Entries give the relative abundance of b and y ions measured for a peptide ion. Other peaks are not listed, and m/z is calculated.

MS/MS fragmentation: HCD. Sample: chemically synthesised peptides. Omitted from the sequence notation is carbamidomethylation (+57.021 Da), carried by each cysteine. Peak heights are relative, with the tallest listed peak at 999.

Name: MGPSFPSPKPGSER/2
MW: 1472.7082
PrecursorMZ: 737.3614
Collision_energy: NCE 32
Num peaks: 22
175.119 110 y1
286.122 24 b3
304.162 18 y2
373.154 35 b4
385.711 21 y7^2
429.227 25 y8^2
477.754 93 y9^2
520.222 39 b5
545.268 165 y5
551.288 95 y10^2
594.804 24 y11^2
643.330 191 y12^2
671.841 133 y13^2
673.363 20 y6
770.416 132 y7
857.448 82 y8
929.455 17 b9
954.500 999 y9
1101.569 78 y10
1188.601 58 y11
1285.654 17 y12
1342.675 11 y13

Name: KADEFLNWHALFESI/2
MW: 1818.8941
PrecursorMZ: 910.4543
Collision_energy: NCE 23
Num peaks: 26
132.102 14 y1
219.134 102 y2
315.166 100 b3
348.177 59 y3
444.209 40 b4
495.245 138 y4
571.275 47 b9^2
591.277 61 b5
606.793 220 b10^2
608.329 53 y5
663.336 303 b11^2
679.366 66 y6
704.361 96 b6
736.870 367 b12^2
801.391 999 b13^2
816.425 136 y7
818.404 47 b7
844.907 599 b14^2
1002.504 96 y8
1004.484 77 b8
1116.547 72 y9
1141.542 136 b9
1212.580 92 b10
1229.631 35 y10
1325.664 123 b11
1472.732 38 b12

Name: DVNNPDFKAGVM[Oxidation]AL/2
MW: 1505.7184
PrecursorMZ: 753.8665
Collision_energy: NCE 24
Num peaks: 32
132.102 32 y1
203.139 186 y2
215.103 201 b2
329.146 292 b3
350.174 305 y3
443.188 489 b4
449.243 29 y4
506.264 39 y5
529.749 8 b10^2
532.776 185 y10^2
540.241 24 b5
577.301 95 y6
579.283 38 b11^2
589.797 84 y11^2
646.819 152 y12^2
652.801 232 b12^2
655.268 29 b6
688.319 173 b13^2
696.353 8 y13^2
705.396 163 y7
802.337 64 b7
852.465 113 y8
930.432 18 b8
967.492 87 y9
1001.469 55 b9
1058.490 39 b10
1064.544 999 y10
1157.559 136 b11
1178.587 118 y11
1292.630 32 y12
1304.594 42 b12
1375.631 7 b13

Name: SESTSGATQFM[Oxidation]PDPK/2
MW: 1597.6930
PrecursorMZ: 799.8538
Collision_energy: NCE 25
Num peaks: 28
147.113 31 y1
217.082 348 b2
244.166 999 y2
304.114 149 b3
359.193 13 y3
405.162 41 b4
456.245 624 y4
490.231 29 y8^2
492.194 52 b5
549.215 44 b6
597.777 81 y11^2
603.281 233 y5
620.252 71 b7
648.300 118 y12^2
691.816 185 y13^2
721.300 60 b8
750.349 424 y6
849.358 57 b9
878.408 295 y7
979.455 684 y8
996.427 88 b10
1050.492 235 y9
1107.514 642 y10
1143.462 138 b11
1194.546 468 y11
1295.594 119 y12
1355.542 154 b13
1382.626 145 y13

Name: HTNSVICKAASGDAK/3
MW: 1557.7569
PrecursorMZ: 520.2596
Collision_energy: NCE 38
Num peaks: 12
147.113 999 y1
218.150 805 y2
239.114 554 b2
390.198 113 y4
440.189 361 b4
477.230 281 y5
506.256 74 b9^2
539.257 363 b5
548.267 394 y6
619.305 665 y7
652.341 142 b6
747.400 143 y8

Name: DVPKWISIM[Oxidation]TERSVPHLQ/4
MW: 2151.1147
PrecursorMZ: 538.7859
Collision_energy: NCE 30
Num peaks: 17
147.076 415 y1
215.103 367 b2
260.160 180 y2
397.219 76 y3
494.272 313 y4
533.786 92 y9^2
593.341 40 y5
607.303 315 y10^2
614.329 176 y15^3
626.330 116 b5
646.680 999 y16^3
663.845 125 y11^2
707.361 526 y12^2
763.903 277 y13^2
826.446 62 b7
856.943 721 y14^2
920.991 48 y15^2

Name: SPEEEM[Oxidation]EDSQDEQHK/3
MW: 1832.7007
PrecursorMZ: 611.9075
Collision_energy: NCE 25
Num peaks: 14
147.113 97 y1
185.092 388 b2
284.172 115 y2
314.135 267 b3
436.199 359 y7^2
443.177 143 b4
631.751 136 y10^2
656.300 286 y5
696.273 444 y11^2
719.255 116 b6
760.794 604 y12^2
784.358 148 y6
825.315 999 y13^2
963.325 303 b8

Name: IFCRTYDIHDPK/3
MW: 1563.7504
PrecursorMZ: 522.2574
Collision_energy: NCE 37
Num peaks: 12
147.113 277 y1
244.166 999 y2
261.160 13 b2
359.193 34 y3
496.251 18 y4
577.292 17 b4
652.806 20 y10^2
661.303 50 b10^2
678.339 15 b5
726.340 41 y11^2
956.429 741 b7
1069.514 168 b8